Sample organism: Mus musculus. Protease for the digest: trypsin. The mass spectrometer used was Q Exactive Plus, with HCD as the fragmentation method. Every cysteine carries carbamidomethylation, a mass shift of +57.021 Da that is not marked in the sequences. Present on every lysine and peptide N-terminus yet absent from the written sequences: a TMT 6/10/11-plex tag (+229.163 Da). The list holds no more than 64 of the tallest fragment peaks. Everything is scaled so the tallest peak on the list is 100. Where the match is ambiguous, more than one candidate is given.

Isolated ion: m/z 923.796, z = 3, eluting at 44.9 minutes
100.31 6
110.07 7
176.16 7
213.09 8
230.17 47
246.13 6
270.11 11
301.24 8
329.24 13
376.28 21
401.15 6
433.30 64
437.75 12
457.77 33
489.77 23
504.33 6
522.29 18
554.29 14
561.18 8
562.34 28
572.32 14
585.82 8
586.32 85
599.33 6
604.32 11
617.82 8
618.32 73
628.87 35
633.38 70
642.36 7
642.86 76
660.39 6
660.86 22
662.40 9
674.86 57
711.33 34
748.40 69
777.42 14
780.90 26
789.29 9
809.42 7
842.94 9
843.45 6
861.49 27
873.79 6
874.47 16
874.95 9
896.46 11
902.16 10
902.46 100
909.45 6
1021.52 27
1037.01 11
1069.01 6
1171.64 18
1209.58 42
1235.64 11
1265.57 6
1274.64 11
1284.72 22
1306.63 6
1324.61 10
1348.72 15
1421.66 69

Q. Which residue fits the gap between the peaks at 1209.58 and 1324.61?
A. Measured gap 115.03 versus residue mass 115.03: a match to aspartate (D).

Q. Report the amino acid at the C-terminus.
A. Residue: lysine (K).

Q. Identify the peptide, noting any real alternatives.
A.
* M[Oxidation]EKDEQIPDGMCIDAEGK (almost certain)

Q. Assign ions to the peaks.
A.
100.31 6 ?
110.07 7 ?
176.16 7 ?
213.09 8 int PD
230.17 47 cleaved tag
246.13 6 ?
270.11 11 int PDG
301.24 8 ?
329.24 13 ?
376.28 21 y1
401.15 6 int PDGM
433.30 64 y2
437.75 12 ?
457.77 33 ?
489.77 23 b4²⁺
504.33 6 ?
522.29 18 ?
554.29 14 b5²⁺
561.18 8 int PDGMC
562.34 28 y3
572.32 14 ?
585.82 8 ?
586.32 85 ?
599.33 6 ?
604.32 11 ?
617.82 8 ?
618.32 73 b6²⁺
628.87 35 ?
633.38 70 y4
642.36 7 ?
642.86 76 ?
660.39 6 ?
660.86 22 ?
662.40 9 ?
674.86 57 b7²⁺
711.33 34 y11²⁺
748.40 69 y5
777.42 14 ?
780.90 26 b9²⁺
789.29 9 ?
809.42 7 b10²⁺
842.94 9 ?
843.45 6 ?
861.49 27 y6
873.79 6 ?
874.47 16 ?
874.95 9 ?
896.46 11 ?
902.16 10 ?
902.46 100 p-CH4SO³⁺
909.45 6 ?
1021.52 27 y7
1037.01 11 ?
1069.01 6 b14²⁺
1171.64 18 b6-CH4SO
1209.58 42 y9
1235.64 11 b6
1265.57 6 ?
1274.64 11 ?
1284.72 22 b7-CH4SO
1306.63 6 ?
1324.61 10 y10
1348.72 15 b7
1421.66 69 y11

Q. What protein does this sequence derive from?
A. Regucalcin (Rgn, Q64374), residues 196 to 213.